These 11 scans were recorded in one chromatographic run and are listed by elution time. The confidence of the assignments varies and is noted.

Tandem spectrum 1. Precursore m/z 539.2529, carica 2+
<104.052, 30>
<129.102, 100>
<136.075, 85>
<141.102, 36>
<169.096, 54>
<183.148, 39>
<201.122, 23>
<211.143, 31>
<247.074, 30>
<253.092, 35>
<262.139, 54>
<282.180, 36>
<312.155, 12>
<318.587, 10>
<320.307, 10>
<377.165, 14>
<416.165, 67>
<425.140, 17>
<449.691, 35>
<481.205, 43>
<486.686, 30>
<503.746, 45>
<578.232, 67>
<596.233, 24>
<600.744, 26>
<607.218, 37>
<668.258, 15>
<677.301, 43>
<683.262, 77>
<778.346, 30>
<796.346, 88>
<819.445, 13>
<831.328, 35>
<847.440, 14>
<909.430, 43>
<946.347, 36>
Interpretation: ADLTVAC(+57.02)DGR, likely, 80% / something unlisted, unlikely, 20%
Peaks accounted for: 578.232 -> y5+ | 677.301 -> y6+ | 778.346 -> y7+
Further peaks fit a co-eluting peptide: APILSDSSC(+57.02)K/2 at m/z 539.27, with 169.096 -> b2+ | 282.180 -> b3+ | 481.205 -> y4+ | 596.233 -> y5+ | 683.262 -> y6+ | 796.346 -> y7+ | 909.430 -> y8+

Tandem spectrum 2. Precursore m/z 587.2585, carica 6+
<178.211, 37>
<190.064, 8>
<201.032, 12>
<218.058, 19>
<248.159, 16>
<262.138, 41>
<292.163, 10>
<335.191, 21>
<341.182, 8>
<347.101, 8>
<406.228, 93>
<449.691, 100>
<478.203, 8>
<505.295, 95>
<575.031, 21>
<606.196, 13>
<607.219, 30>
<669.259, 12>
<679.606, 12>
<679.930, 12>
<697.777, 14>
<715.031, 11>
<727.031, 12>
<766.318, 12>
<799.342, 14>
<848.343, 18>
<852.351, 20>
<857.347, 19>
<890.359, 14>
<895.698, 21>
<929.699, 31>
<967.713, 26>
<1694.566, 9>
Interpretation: unidentified

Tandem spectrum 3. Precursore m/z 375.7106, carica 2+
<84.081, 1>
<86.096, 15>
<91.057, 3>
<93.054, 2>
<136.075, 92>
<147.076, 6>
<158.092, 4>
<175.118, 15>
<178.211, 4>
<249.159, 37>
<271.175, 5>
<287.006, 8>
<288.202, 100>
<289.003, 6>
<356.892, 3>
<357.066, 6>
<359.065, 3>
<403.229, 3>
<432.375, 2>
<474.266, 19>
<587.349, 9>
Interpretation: unidentified

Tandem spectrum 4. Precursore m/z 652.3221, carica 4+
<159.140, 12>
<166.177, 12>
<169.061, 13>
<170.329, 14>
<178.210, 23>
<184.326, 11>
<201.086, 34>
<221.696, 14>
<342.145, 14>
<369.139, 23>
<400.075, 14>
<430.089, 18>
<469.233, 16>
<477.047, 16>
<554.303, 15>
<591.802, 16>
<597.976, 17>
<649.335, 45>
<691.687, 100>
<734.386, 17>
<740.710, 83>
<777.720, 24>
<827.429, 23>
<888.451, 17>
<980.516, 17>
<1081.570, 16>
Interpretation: EGAEFGAGPHGMLIGTTGSGKSEFLR, possible, 60% / something unlisted, possible, 40%
Peaks accounted for: 169.061 -> b2-H2O+ | 201.086 -> int AE | 369.139 -> b4-H2O+ | 591.802 -> y11++ | 691.687 -> y21+++ | 740.710 -> y22+++ | 827.429 -> y16++ | 980.516 -> y9+ | 1081.570 -> y10+

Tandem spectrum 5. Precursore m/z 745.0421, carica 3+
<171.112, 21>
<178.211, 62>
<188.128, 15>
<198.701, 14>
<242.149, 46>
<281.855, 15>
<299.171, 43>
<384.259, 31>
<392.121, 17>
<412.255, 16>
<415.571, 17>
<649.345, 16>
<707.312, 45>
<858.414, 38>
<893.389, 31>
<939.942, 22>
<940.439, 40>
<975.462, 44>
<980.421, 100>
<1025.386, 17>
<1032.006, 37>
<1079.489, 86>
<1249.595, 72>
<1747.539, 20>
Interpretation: AVLAYYQYAAKETDEQTLR, possible, 60% / something unlisted, possible, 40%
Peaks accounted for: 171.112 -> b2+ | 858.414 -> y14++ | 939.942 -> y15++ | 940.439 -> y15++ M+1 | 975.462 -> y16++ | 1032.006 -> y17++
Further peaks fit a co-eluting peptide: LQGIVSWGSGC(+57.02)AQK/2 at m/z 745.87, with 242.149 -> b2+ | 299.171 -> b3+ | 412.255 -> b4+ | 707.312 -> y7+ | 893.389 -> y8+ | 980.421 -> y9+ | 1079.489 -> y10+ | 1249.595 -> y12+

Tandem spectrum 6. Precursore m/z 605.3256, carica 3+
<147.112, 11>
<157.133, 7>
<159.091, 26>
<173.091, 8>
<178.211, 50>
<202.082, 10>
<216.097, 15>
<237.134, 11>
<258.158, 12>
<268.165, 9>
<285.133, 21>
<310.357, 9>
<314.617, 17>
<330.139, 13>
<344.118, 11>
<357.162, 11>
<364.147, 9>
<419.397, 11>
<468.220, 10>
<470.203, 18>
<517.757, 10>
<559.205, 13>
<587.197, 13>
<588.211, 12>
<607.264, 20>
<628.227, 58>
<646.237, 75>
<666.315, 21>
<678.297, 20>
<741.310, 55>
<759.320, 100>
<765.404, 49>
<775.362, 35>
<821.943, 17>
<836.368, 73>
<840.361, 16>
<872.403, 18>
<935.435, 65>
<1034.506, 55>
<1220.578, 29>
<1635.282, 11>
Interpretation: unidentified

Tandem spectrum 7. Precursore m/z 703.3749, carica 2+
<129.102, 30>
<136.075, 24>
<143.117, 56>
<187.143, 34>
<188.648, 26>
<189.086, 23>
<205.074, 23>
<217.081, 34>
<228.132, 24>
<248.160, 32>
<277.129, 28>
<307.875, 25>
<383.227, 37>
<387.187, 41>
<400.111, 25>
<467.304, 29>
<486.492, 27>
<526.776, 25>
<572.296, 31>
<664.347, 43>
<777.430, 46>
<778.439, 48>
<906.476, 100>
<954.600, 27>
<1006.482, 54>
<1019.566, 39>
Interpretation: no confident match

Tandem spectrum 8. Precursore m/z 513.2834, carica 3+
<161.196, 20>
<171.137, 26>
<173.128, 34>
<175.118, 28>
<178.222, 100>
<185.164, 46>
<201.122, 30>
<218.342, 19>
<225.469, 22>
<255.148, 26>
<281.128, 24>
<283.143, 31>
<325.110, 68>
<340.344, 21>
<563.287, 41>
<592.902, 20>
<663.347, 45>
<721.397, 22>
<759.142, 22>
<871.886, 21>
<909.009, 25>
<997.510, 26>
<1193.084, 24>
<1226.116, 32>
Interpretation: IVSIGAFEAFKAER, probable, 90%
Peaks accounted for: 175.118 -> y1+ | 185.164 -> a2+ | 563.287 -> y10++ | 663.347 -> y12++ | 721.397 -> y6+ | 997.510 -> y8+

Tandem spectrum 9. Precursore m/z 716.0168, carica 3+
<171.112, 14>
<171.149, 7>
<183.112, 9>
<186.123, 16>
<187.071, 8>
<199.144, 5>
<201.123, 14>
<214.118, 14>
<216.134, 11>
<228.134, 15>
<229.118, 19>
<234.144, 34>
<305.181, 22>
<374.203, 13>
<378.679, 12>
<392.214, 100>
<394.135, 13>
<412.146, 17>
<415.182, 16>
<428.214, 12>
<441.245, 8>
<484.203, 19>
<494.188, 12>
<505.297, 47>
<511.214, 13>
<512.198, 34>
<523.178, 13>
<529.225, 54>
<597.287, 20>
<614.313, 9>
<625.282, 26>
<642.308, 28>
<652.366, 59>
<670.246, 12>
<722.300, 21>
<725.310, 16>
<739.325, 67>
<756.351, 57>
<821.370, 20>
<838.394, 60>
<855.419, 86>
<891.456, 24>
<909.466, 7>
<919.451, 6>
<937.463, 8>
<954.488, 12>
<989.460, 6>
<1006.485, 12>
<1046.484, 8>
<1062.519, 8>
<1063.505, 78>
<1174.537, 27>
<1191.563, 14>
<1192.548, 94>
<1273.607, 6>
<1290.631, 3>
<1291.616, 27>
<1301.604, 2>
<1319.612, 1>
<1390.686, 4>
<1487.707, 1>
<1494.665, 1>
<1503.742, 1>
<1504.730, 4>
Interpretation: no confident match

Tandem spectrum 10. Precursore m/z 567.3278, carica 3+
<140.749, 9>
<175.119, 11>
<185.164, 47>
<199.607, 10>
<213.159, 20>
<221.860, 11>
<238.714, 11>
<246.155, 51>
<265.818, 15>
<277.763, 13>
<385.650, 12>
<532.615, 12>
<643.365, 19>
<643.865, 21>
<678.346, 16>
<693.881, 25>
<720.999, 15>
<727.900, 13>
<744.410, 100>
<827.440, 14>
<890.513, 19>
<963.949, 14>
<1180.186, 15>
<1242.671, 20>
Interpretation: VLTTAAALLTLDRDAR, probable, 90%
Peaks accounted for: 175.119 -> y1+ | 185.164 -> a2+ | 213.159 -> b2+ | 246.155 -> y2+ | 643.365 -> y12++ | 643.865 -> y12++ M+1 | 693.881 -> y13++ | 744.410 -> y14++

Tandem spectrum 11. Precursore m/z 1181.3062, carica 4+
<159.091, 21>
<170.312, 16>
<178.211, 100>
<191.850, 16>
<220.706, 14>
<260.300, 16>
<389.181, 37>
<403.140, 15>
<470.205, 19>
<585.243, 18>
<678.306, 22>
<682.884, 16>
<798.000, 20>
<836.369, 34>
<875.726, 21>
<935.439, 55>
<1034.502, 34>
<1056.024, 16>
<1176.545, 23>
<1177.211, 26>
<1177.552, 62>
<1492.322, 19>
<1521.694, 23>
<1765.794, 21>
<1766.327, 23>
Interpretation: no reliable match

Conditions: Derived from Mycolicibacterium smegmatis. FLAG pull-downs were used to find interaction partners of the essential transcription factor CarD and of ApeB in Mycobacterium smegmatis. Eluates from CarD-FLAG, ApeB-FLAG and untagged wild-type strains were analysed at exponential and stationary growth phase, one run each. The sample: material: cells; genotype: wild type (untagged); time: stationary phase (24 h); medium: Middlebrook 7H9 with 0.2% glycerol and 0.05% Tween 80; extract: anti-FLAG immunoprecipitation eluate. Digestion protease: trypsin. Peptides were fragmented with HCD and the spectra were recorded on Orbitrap Fusion Lumos.